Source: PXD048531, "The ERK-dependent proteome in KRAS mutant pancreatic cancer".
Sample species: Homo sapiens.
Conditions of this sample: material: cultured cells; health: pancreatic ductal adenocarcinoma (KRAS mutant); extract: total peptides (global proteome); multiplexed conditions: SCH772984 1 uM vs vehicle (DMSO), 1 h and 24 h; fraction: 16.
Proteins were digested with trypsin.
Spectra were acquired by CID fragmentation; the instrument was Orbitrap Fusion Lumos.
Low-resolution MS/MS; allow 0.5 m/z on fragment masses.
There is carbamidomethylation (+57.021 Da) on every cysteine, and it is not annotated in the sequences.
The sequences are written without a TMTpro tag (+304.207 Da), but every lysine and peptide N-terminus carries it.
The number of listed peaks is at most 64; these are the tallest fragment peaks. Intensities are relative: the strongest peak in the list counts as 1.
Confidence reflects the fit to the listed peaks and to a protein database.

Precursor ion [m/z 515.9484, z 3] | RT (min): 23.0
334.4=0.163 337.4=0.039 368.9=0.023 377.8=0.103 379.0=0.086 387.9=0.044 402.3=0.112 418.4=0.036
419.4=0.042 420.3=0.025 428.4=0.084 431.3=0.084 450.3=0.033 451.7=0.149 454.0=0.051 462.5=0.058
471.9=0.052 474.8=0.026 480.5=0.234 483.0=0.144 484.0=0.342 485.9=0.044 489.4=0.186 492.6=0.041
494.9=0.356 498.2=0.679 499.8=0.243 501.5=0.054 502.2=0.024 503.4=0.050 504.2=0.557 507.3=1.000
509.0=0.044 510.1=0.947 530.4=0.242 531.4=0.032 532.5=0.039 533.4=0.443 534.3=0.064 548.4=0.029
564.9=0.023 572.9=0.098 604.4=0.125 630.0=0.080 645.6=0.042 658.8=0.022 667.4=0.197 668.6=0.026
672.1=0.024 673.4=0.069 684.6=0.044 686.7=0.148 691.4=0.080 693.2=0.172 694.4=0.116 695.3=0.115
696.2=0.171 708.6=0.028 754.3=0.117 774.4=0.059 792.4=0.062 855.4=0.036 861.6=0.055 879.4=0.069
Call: LDASTSHQNLR - 99%
Mods: only the fixed ones
Chemical formula: C58[13C]7H109N19[15N]2O22
Precursor error: +0.1 ppm
Share of listed intensity explained: 52%
Cleavages seen: 10 of 10
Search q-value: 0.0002
Matched peaks: y5++ = 334.4 | y6++ = 377.8 | y3+ = 402.3 | b1+ = 418.4 | y7++ = 428.4 | b6-H2O++ = 431.3 | y8++ = 471.9 | b7-H2O++ = 499.8 | y9++ = 507.3 | b7++ = 509.0 | precursor-H2O+++ = 510.1 | y4+ = 530.4 | y4+ 13C = 531.4 | b2+ = 533.4 | b2+ 13C = 534.3 | b8++ = 572.9 | b3+ = 604.4 | b9++ = 630.0 | y5+ = 667.4 | y5+ 13C = 668.6 | b4-H2O+ = 673.4 | b10++ = 686.7 | b4+ = 691.4 | y6+ = 754.3 | b5+ = 792.4 | y7+ = 855.4